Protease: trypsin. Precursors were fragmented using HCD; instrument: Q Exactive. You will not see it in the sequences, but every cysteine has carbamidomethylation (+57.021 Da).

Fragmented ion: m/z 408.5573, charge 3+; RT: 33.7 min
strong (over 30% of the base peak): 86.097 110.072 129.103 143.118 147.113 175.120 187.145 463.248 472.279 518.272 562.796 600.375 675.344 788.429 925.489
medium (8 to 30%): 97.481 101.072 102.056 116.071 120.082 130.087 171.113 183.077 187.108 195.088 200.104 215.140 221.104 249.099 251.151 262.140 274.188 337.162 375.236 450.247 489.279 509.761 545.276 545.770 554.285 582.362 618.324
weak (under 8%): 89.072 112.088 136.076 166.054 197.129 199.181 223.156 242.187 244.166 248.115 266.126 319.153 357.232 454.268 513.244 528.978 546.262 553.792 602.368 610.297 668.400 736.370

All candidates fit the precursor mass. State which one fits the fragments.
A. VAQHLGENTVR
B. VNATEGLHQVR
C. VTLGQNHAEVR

A: VAQHLGENTVR. In terms of matched b and y ions, the counts are 11 for A, 3 for B and 3 for C.

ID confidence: 99%
Fragment annotation:
86.097,imm. L/I
101.072,imm. Q
102.056,imm. E
110.072,imm. H
112.088,imm. R-NH3
143.118,a_2
171.113,b_2
175.120,y_1
200.104,internal-AQ
223.156,internal-HL-CO
251.151,internal-HL
266.126,internal-QH
274.188,y_2
337.162,internal-AQH
375.236,y_3
450.247,internal-AQHL
463.248,y_8(2+)
489.279,y_4
518.272,y_9-H2O(2+)
553.792,y_10-H2O(2+)
554.285,y_10-NH3(2+)
562.796,y_10(2+)
618.324,y_5
675.344,y_6
788.429,y_7
925.489,y_8